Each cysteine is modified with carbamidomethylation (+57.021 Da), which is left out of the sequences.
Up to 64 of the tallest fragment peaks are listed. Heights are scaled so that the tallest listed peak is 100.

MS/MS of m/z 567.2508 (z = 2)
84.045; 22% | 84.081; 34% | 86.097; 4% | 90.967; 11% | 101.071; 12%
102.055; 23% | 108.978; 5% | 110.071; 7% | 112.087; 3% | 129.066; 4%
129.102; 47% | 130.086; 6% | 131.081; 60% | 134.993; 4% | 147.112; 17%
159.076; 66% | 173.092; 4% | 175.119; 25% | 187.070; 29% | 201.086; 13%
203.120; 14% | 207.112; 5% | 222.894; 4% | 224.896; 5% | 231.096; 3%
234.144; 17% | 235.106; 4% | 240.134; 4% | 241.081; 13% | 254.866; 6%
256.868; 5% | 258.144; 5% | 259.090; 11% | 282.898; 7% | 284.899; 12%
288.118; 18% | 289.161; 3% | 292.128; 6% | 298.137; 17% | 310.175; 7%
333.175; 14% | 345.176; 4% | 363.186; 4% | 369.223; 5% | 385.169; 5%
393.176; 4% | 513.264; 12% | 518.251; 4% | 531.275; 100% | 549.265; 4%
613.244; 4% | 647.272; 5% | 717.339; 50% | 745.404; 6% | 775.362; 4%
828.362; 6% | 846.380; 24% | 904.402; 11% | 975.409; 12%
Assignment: SAEEGEPAESK
Est. probability: 99%
Other possibilities: none close
Molecular formula: C45H72N12O22
Theoretical neutral mass: 1132.4884 Da
Precursor error: -1.2 ppm
Intensity explained: 72%
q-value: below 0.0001
Observed mass: 1132.487 Da
Annotated peaks:
ion	m/z
y1	147.11
y2	234.14
y3	363.19
y5	531.28
y7	717.34
y8	846.38
b2	159.08
b3	288.12
y1-H2O	129.10
y1-NH3	130.09
y3-H2O	345.18
y5-H2O	513.26
y8-H2O	828.36
a2	131.08
AE-CO internal	173.09
EG internal	187.07
AE internal	201.09
EE-CO internal	231.10
EE-H2O internal	241.08
EE internal	259.09
EPA internal	298.14
PAES internal	385.17
imm E-H2O	84.05
imm K-NH3	84.08
imm E	102.06

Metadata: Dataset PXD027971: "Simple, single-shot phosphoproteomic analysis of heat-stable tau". Species listed for the study: Macaca mulatta and Rattus norvegicus. Conditions of this sample: material: dorsolateral prefrontal cortex; time: 28.6 years of age; age group: aged; extract: heat-stable fraction, total lysate (unenriched). Cleaved with trypsin. The mass spectrometer was Q Exactive.